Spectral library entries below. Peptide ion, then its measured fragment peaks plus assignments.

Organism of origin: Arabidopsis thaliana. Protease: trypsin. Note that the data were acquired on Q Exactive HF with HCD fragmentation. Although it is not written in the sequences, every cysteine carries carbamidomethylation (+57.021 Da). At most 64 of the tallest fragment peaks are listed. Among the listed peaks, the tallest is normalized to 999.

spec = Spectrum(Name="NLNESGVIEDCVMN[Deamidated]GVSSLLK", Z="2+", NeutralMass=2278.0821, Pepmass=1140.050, mz=np.array([1565.7579,1452.6644,818.4618,703.4357,302.0961,949.5002,228.1337,714.3456,200.1398,547.3458,697.3153,1194.5758,1323.6226,244.0918,1208.5867,1808.8639,680.2906,471.2200,260.1985,1721.8444,331.1234,1809.8947,679.3035,810.3981,755.4958,646.4166,583.2733,827.4157,175.1190,178.4697,1196.5735,401.2253,597.0644,875.9171,1048.5728,226.0818,487.2102,357.1735,1655.7557,290.5359,417.8304,352.3906,460.3116,488.6549,242.9774,117.3399,124.1801,165.7593,285.2308,114.1451]), intensity=np.array([999,849,740,600,580,555,543,442,385,383,332,321,311,309,307,270,161,152,150,145,124,115,107,105,103,96,96,95,95,93,93,88,86,85,82,82,79,77,76,76,74,73,72,71,69,68,64,64,62,61]), annotation=["y_14","y_13","y_8","y_7","","y_9","b_2","b_7","a_2","y_5","b_7-17","","y_12","int NE","y_11","y_17","","b_4","y_2","y_16","int NES","","","b_8-17","","y_6","","b_8","","","","","","","y_10","int NE-18","","","","","","","y_4","","","","","","",""])
Confidence in the match: secure, 99%

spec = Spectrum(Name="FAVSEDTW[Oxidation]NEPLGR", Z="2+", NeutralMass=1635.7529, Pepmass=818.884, mz=np.array([219.1125,120.0810,442.2776,301.9659,244.0919,1319.5923,136.0757,869.4235,214.1194,1103.5216,175.1191,129.1026,110.0714,887.4313,685.3633,191.1174,988.4733,147.1125,232.1405,751.3687,1320.5697,130.0647,1041.5040,143.1179,231.1075,571.3237,199.1797,989.4917,623.6246,357.1743,201.0875,185.1657,159.0917,1064.5417,1085.5034,173.0562,226.0800,286.1548,1280.6071,361.1888,332.1098,689.3391,112.5633,173.1289,158.8260]), intensity=np.array([999,962,865,839,682,662,627,467,463,443,434,404,362,362,312,200,193,185,178,175,171,156,132,128,124,119,117,114,112,112,109,108,107,107,106,105,99,98,97,96,91,91,90,88,74]), annotation=["b_2","Imm-F","y_4","","int NE","y_11","","y_7-18","","y_9","y_1","","","y_7","y_6","a_2","y_8","","y_2","","","","","","","y_5","","","","","","","Imm-W","","y_9-18","","","","","","int SED","","","",""])
Confidence in the match: probable, 90%